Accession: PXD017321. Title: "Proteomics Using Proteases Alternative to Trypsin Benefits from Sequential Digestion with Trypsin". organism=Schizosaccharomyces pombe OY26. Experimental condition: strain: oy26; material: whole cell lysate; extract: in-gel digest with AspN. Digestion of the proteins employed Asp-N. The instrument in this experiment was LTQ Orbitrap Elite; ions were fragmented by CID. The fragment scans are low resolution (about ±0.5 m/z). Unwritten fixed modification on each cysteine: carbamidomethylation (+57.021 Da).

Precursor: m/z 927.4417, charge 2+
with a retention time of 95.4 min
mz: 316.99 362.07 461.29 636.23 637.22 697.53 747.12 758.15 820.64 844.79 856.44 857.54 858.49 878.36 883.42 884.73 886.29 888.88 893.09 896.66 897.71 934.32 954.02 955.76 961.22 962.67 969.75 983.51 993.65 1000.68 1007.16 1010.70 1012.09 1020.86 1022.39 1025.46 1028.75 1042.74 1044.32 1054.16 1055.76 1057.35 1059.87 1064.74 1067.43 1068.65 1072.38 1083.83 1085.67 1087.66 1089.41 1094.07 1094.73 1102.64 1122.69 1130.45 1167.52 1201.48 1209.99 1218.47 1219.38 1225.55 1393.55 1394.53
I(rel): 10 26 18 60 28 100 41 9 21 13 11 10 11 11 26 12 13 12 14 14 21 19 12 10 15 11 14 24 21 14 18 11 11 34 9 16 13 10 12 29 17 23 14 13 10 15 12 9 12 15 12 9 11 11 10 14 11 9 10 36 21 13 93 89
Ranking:
#1 DVFVPAGNTGMEPGKTSF (confidence 99%)
Modified residues: none
Theoretical neutral mass: 1852.8665 Da
Backbone bonds with an ion: 5 of 17
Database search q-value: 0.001
Protein: Large ribosomal subunit protein uL10 (rpp0, O74864)
Residues: 118-135
Organism: Schizosaccharomyces pombe
Neutral mass: 1852.869 Da
Residues the ladder does not order: D1-F3, P5-A6, G7-M11, P13-F18
Peak identities: 697.53 (y14^2+), 1393.55 (y14), 1394.53 (y14 13C), 636.23 (y6), 747.12 (y15^2+), 1218.47 (b12), 637.22 (y6 13C), 362.07 (b3), 883.42 (b9-H2O), 1219.38 (b12 13C), 461.29 (b4), 1225.55 (y12), 1089.41 (b11), 1072.38 (b11-NH3), 878.36 (y8-H2O), 1201.48 (b12-NH3)